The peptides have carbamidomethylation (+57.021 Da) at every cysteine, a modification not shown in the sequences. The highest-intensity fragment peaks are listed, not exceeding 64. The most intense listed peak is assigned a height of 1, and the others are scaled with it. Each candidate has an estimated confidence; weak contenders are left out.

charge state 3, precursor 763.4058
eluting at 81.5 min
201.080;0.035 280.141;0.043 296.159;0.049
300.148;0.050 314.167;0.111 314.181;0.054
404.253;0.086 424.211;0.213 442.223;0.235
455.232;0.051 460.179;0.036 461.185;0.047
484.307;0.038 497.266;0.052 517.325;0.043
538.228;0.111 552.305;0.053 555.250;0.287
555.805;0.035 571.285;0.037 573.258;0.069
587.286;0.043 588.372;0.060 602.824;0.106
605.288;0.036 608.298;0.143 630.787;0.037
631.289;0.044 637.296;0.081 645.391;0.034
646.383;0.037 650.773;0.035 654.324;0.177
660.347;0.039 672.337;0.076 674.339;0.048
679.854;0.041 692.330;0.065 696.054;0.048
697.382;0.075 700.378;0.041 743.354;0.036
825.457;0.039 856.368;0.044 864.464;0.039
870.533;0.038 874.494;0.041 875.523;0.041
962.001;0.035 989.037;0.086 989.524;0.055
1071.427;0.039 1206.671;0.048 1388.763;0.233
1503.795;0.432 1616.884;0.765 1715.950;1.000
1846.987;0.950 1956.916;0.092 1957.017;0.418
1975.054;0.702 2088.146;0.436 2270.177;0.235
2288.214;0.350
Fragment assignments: 404.25 -> y(4); 517.33 -> y(5); 588.37 -> y(6); 645.39 -> y(7); 552.31 -> y(11)++; 602.82 -> y(12)++; 1388.76 -> y(14); 1503.80 -> y(15); 1616.88 -> y(16); 1715.95 -> y(17); 1846.99 -> y(18); 1975.05 -> y(19); 2088.15 -> y(20); 314.17 -> b(3); 442.22 -> b(4); 672.34 -> b(6); 1957.02 -> y(19)-H2O; 296.16 -> b(3)-H2O; 424.21 -> b(4)-H2O; 555.25 -> b(5)-H2O; 654.32 -> b(6)-H2O; 2288.21 -> precursor
Proposed peptide: EAIQMVLDALTNDKTGAIGSLK
Certainty: 99%
Formula: C98H170N26O34S
Calculated mass: 2287.2093 Da
Share of listed intensity explained: 74%
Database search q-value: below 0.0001
Precursor neutral mass: 2287.196 Da

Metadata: Proteins were subjected to digestion with trypsin.